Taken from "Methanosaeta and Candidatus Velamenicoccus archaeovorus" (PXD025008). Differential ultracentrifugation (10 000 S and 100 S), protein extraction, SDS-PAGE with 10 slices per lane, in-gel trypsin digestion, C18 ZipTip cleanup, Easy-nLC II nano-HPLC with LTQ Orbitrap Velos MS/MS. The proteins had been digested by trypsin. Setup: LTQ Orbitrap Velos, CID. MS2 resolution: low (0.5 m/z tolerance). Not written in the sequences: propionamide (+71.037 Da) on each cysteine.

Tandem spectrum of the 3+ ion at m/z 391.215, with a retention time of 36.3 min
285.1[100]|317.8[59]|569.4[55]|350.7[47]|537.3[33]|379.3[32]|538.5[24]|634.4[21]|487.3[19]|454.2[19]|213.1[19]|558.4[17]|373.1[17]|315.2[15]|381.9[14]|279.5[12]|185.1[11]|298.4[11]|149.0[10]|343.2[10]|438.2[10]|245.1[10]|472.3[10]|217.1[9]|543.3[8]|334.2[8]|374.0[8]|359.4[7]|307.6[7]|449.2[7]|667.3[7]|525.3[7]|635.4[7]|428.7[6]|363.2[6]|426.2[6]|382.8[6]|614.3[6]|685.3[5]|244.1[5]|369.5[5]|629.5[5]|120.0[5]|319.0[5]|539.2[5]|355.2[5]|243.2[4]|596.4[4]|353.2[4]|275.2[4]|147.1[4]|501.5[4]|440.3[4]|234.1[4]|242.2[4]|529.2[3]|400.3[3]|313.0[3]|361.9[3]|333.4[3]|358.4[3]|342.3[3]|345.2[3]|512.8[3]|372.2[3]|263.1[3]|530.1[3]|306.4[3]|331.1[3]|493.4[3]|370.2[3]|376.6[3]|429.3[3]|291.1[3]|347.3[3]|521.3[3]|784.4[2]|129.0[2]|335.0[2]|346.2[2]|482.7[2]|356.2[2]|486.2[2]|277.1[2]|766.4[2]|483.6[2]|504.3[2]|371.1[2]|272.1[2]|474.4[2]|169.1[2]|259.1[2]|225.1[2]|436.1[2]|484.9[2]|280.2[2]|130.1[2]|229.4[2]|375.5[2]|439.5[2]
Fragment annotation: y1 (147.1); y2 (275.2); y4 (487.3); y5 (558.4); y6 (629.5); y6^2 (315.2); y7^2 (350.7); b4 (373.1); b5 (472.3); b6 (543.3); b7 (614.3); b8 (685.3); b8^2 (343.2); b9 (784.4); b4-H2O (355.2); b5-H2O (454.2); b8-H2O^2 (334.2)
Likeliest peptide: EGEGVAAAVLQK, 99%
Formula: C50H86N14O18; Intensity explained: 23%; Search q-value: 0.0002